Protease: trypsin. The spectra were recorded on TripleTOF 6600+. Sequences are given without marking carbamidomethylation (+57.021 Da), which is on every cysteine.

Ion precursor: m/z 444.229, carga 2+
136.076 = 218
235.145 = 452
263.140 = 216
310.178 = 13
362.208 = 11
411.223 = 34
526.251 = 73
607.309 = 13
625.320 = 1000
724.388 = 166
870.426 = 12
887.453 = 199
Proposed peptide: YVVDTYK
ID confidence: high, 99%
Runners-up: none
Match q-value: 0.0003
Precursor neutral mass: 886.443 Da
Residues whose order the peaks leave open: Y6-K7
Matched peaks: 136.076 [Imm-Y], 235.145 [a2], 263.140 [b2], 310.178 [y2], 362.208 [b3], 411.223 [y3], 526.251 [y4], 607.309 [y5-H2O], 625.320 [y5], 724.388 [y6], 887.453 [p]